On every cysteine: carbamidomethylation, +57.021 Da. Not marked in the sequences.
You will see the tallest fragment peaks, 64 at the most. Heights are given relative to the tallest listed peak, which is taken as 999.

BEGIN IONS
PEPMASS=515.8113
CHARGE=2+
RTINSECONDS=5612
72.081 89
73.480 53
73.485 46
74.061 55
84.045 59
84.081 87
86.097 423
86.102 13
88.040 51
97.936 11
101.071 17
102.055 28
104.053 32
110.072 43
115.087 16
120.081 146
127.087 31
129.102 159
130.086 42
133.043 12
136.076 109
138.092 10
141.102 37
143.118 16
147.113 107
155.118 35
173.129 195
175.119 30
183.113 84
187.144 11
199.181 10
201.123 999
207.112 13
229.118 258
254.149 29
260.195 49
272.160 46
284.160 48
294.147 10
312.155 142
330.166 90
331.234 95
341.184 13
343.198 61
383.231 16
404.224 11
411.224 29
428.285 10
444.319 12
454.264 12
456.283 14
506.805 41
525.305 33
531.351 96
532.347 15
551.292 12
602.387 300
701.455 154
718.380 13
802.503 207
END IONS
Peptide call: DLTVASIALK, firm
Modified residues: none; Elemental formula: C46H83N11O15; Calculated monoisotopic mass: 1029.6070 Da; Precursor error: +1.0 ppm; Intensity explained: 74%; Bond coverage: 8 of 9; Species: Nematostella vectensis; Neutral mass: 1029.608 Da; Residues the ladder does not order: D1-L2
Peak annotations: 72.08: imm V | 74.06: imm T | 84.08: imm K-NH3 | 86.10: imm L/I | 88.04: a1 | 129.10: y1-H2O | 130.09: y1-NH3 | 147.11: y1 | 201.12: a2 | 229.12: b2 | 254.15: TVA-H2O internal | 260.20: y2 | 272.16: TVA internal | 312.16: b3-H2O | 330.17: b3 | 331.23: y3 | 343.20: ASIA internal | 411.22: b4-H2O | 444.32: y4 | 506.81: precursor-H2O 2+ | 531.35: y5 | 602.39: y6 | 701.46: y7 | 802.50: y8

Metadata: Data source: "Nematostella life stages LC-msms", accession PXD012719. Source species: Nematostella vectensis. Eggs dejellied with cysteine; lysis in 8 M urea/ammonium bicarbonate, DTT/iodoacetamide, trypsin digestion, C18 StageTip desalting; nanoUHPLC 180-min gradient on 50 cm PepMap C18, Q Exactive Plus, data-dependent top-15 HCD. The proteins were cleaved with trypsin. MS/MS fragmentation: HCD.